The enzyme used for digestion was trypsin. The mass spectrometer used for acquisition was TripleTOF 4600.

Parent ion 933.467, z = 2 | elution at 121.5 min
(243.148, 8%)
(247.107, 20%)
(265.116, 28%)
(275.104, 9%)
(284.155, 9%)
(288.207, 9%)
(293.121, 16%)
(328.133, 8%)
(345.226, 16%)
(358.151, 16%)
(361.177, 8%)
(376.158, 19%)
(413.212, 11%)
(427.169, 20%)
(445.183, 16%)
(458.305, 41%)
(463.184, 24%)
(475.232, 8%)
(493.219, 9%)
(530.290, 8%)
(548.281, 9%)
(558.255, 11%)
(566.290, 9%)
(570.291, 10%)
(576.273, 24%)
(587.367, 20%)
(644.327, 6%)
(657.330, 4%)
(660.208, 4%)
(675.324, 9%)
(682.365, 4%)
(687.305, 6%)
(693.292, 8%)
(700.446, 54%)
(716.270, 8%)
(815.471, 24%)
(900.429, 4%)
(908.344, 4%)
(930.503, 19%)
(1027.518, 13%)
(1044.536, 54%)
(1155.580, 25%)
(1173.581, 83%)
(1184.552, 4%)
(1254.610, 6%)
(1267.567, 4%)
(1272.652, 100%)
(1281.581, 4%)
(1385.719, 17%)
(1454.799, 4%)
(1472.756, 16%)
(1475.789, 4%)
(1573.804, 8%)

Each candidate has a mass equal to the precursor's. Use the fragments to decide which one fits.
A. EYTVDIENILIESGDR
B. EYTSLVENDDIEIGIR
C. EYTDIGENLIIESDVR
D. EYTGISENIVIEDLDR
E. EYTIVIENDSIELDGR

Best fit: B

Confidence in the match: confident
Assignments:
* 265.116 = a2
* 275.104 = b2-H2O
* 288.207 = y2
* 345.226 = y3
* 376.158 = b3-H2O
* 458.305 = y4
* 463.184 = b4-H2O
* 576.273 = b5-H2O
* 675.324 = b6-H2O
* 700.446 = y6
* 815.471 = y7
* 930.503 = y8
* 1027.518 = y9-NH3
* 1044.536 = y9
* 1155.580 = y10-H2O
* 1173.581 = y10
* 1254.610 = y11-H2O
* 1272.652 = y11
* 1385.719 = y12
* 1472.756 = y13
* 1573.804 = y14